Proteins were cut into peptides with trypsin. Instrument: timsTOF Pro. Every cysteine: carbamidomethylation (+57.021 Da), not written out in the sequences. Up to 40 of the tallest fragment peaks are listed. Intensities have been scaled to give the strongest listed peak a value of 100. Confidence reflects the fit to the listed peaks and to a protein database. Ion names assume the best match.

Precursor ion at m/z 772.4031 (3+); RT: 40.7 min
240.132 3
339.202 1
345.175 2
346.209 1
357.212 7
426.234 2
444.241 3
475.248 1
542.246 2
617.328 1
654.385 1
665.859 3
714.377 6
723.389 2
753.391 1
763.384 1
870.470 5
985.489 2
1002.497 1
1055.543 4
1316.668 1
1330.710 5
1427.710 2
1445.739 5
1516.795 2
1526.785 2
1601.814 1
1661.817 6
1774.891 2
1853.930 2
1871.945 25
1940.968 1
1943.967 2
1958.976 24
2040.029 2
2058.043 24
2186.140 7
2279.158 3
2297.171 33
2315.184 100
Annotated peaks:
| m/z | ion |
|---|---|
| 346.209 | y3 +QAK |
| 475.248 | y4 +E |
| 617.328 | y6 +AA |
| 714.377 | y7 +P |
| 1055.543 | y11 |
| 1330.710 | y13 +FK |
| 665.859 | y13++ |
| 1661.817 | y16 +SED |
| 1774.891 | y17 +L |
| 1871.945 | y18 +P |
| 1958.976 | y19 +S |
| 2058.043 | y20 +V |
| 2186.140 | y21 +K |
| 357.212 | b3 +EKV |
| 444.241 | b4 +S |
| 654.385 | b6 +PL |
| 870.470 | b8 +SE |
| 985.489 | b9 +D |
| 1445.739 | b13 |
| 1601.814 | b15 +VG |
| 753.391 | y8-H2O |
| 1853.930 | y18-H2O |
| 1940.968 | y19-H2O |
| 2040.029 | y20-H2O |
| 240.132 | b2-H2O |
| 339.202 | b3-H2O |
| 426.234 | b4-H2O |
| 1427.710 | b13-H2O |
| 1526.785 | b14-H2O |
| 2315.184 | parent |
| 542.246 | internal PLSED |
Top hit: EKVSPLSEDFKGQVGPAAEQAK
Estimated probability: 99%
Not ruled out: none in contention
PTMs: none | Molecular formula: C101H163N27O35 | Monoisotopic mass: 2314.1805 Da | Mass error: +3.0 ppm | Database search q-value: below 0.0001 | Precursor neutral mass: 2314.187 Da | Order taken from the database: S7-E8, F10-K11, G12-Q13, V14-G15, Q20-K22